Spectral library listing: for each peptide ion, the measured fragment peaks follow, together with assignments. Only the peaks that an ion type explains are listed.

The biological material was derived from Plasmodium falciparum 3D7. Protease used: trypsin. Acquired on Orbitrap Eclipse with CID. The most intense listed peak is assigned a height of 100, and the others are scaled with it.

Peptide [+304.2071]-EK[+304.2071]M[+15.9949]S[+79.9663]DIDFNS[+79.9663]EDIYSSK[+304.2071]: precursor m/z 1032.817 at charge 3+
BEGIN PEAKS
[434.259,14] <b1>
[451.321,40] <y1>
[538.354,28] <y2>
[541.813,12] <b4-H3PO4²⁺>
[599.326,32] <b5-H3PO4²⁺>
[625.385,57] <y3>
[648.315,26] <b5²⁺>
[704.858,33] <b6²⁺>
[713.382,65] <b7-H3PO4²⁺>
[762.371,75] <b7²⁺>
[786.917,11] <b8-H3PO4²⁺>
[788.449,100] <y4>
[835.905,26] <b8²⁺>
[843.939,13] <b9-H3PO4²⁺>
[892.927,37] <b9²⁺>
[901.533,67] <y5>
[927.436,23] <b10-H3PO4²⁺>
[1016.561,21] <y6>
[1049.472,31] <b12-H3PO4²⁺>
[1098.461,23] <b12²⁺>
[1106.015,37] <b13-H3PO4²⁺>
[1145.601,24] <y7>
[1155.003,29] <b13²⁺>
[1187.547,32] <b14-H3PO4²⁺>
[1214.624,23] <y8-H3PO4>
[1236.532,24] <b14²⁺>
[1312.599,13] <y8>
[1328.666,12] <y9-H3PO4>
[1475.731,27] <y10-H3PO4>
[1573.713,37] <y10>
[1688.743,17] <y11>
[1703.842,12] <y12-H3PO4>
[1801.819,16] <y12>
END PEAKS
Confidence in the match: 99%

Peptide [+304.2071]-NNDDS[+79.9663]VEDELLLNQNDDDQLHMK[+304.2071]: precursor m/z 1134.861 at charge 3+
BEGIN PEAKS
[451.322,100] <y1>
[538.300,28] <y6²⁺>
[582.363,83] <y2>
[648.330,62] <b3>
[719.422,93] <y3>
[763.358,86] <b4>
[822.889,24] <y11-NH3²⁺>
[831.401,50] <y11²⁺>
[831.902,82] <y11²⁺+i>
[832.386,57] <b5-H3PO4>
[832.507,32] <y4>
[887.944,56] <y12²⁺>
[888.444,68] <y12²⁺+i>
[931.449,57] <b6-H3PO4>
[944.485,27] <y13²⁺>
[944.985,55] <y13²⁺+i>
[960.565,26] <y5>
[1057.041,25] <y15-NH3²⁺>
[1060.494,30] <b7-H3PO4>
[1065.550,26] <y15²⁺>
[1158.474,29] <b7>
[1175.518,36] <b8-H3PO4>
[1190.619,21] <y7>
[1273.499,48] <b8>
[1304.562,33] <b9-H3PO4>
[1305.640,20] <y8>
[1320.627,25] <y19²⁺>
[1321.123,48] <y19²⁺+i>
[1417.647,35] <b10-H3PO4>
[1515.627,34] <b10>
[1530.729,47] <b11-H3PO4>
[1628.712,35] <b11>
[1629.713,44] <b11+i>
[1643.809,34] <b12-H3PO4>
[1644.802,37] <b12-H3PO4+i>
[1661.795,47] <y11>
[1741.803,29] <b12>
END PEAKS
Confidence in the match: 99%